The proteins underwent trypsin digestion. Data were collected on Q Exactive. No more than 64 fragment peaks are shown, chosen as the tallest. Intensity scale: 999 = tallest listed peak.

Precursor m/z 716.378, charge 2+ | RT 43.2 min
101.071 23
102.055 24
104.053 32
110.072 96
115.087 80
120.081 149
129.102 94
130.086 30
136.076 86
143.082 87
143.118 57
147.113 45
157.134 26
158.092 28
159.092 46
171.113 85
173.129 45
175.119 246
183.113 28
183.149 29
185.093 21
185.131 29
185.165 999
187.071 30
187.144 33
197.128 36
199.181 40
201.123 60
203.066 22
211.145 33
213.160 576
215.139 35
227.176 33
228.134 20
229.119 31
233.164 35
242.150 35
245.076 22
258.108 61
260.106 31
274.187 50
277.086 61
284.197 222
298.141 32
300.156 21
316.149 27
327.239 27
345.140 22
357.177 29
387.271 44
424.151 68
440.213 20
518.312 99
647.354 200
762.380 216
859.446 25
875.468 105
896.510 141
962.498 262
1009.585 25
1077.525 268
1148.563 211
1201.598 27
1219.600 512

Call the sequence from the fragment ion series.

At charge 2+, a precursor m/z of 716.378 gives a neutral mass of 1430.741 Da.

y series, C-terminal end first, starting from the mass of water plus a proton (19.018):
y1 175.119: +156.101 = R
y2 274.187: +99.068 = V
y3 387.271: +113.084 = L/I
y4 518.312: +131.041 = M
y5 647.354: +129.042 = E
y6 762.380: +115.026 = D
y7 875.468: +113.088 = L/I
y8 962.498: +87.030 = S
y9 1077.525: +115.027 = D
y10 1148.563: +71.038 = A
y11 1219.600: +71.037 = A
Subtract the last y ion from the whole peptide (MH+): 212.15 = tentatively L/I + V, order unknown

For the b series, read from the N-terminus and start from a proton (1.007):
b2 213.160: +212.153 = tentatively L/I + V, order unknown
b3 284.197: +71.037 = A

That gives <212.153>AADSLDEMLVR; these steps do not settle the rest. L stands for leucine or isoleucine, which have the same mass.

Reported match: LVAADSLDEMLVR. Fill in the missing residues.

Gap 212.153 -> LV (212.152)
Whole peptide: calculated 1430.744 Da, measured 1430.741.

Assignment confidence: 99%
What each peak is: 175.119 y1, 274.187 y2, 387.271 y3, 518.312 y4, 647.354 y5, 762.380 y6, 875.468 y7, 962.498 y8, 1077.525 y9, 1148.563 y10, 1219.600 y11, 213.160 b2, 284.197 b3, 158.092 y1-NH3, 1201.598 y11-H2O, 185.165 a2, 115.087 int. AA-CO, 143.082 int. AA, 143.118 int. VA-CO, 171.113 int. VA, 173.129 int. SL-CO, 183.113 int. SL-H2O, 187.071 int. AD, 201.123 int. SL, 203.066 int. DS, 229.119 int. LD, 242.150 int. VAA, 245.076 int. DE, 258.108 int. AAD, 298.141 int. DSL-H2O, 316.149 int. DSL, 345.140 int. AADS, 357.177 int. VAAD, 102.055 imm E, 104.053 imm M